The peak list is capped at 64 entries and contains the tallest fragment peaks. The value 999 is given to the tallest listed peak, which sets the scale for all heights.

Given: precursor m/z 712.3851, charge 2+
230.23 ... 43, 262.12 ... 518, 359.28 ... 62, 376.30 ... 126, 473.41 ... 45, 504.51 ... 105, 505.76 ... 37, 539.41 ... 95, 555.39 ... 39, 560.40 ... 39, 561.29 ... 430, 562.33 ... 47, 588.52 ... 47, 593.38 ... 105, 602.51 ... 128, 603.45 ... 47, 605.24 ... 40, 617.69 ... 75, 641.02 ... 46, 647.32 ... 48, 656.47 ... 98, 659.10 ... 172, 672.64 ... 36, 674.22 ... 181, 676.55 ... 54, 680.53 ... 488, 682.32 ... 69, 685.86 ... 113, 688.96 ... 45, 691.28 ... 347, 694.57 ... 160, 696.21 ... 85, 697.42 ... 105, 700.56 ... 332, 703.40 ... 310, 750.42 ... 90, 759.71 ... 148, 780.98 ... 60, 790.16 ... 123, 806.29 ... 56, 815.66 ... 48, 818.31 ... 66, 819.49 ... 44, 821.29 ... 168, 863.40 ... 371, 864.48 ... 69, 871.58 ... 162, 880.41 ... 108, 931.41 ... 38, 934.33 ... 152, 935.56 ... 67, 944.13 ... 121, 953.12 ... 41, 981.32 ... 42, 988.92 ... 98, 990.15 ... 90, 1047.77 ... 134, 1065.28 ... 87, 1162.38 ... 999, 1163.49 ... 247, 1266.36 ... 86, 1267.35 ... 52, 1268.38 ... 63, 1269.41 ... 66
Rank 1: [+229.1629]-ESDLFLLDSR - confident, 99%
Precursor mass error: -0.1 ppm | Intensity explained: 43% | Taxon: Homo sapiens
Identified fragments: 262.12 is y2 +SR; 750.42 is y6; 863.40 is y7 +L; 1065.28 is y9 +SD; 561.29 is b3 +[+229.1629]-ESD; 674.22 is b4 +L; 821.29 is b5 +F; 934.33 is b6 +L; 1162.38 is b8 +LD; 703.40 is prec-H2O++; 562.33 is b3 M+1; 864.48 is y7 M+1; 1163.49 is b8 M+1

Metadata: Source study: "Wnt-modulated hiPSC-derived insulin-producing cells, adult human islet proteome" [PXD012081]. Sample organism: Homo sapiens. Experimental condition: run type: fraction series; material: hiPSC-derived pancreatic endocrine cells and adult pancreatic islets (mixed in TMT pool); extract: basic pH reversed-phase peptide fraction. Enzyme: trypsin. Acquisition: CID on Orbitrap Fusion. Low-resolution MS/MS; allow 0.5 m/z on fragment masses.